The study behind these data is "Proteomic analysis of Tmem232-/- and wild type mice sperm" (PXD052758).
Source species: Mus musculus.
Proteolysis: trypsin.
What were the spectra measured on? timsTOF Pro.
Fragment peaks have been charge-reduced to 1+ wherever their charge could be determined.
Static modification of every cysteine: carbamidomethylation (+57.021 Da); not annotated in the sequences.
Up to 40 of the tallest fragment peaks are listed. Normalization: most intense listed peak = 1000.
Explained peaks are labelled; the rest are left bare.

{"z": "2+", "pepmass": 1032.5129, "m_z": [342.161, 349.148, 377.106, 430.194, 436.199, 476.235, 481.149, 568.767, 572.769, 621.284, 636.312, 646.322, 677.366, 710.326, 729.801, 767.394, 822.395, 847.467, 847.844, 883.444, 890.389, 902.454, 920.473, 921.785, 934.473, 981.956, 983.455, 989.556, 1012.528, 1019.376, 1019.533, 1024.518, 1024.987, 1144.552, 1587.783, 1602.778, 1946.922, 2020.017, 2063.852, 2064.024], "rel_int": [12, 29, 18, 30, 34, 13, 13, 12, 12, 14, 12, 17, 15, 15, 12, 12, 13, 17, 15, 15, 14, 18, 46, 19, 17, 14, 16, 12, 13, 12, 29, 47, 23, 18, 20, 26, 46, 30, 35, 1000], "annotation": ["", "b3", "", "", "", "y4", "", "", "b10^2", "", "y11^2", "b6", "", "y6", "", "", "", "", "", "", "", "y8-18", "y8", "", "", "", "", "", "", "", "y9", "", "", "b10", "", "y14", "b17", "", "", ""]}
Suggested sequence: GQYISPFHDVPIYADKDV (0.99)
PTMs: none
Formula: C96H138N22O29
Share of listed intensity explained: 16%
Bond coverage: 9 of 17
Neutral mass: 2063.011 Da
Termini: one end was not made by the enzyme
Order not shown by the fragments: G1-Y3, S5-P6, H8-D9, P11-I12, Y13-A14, D15-D17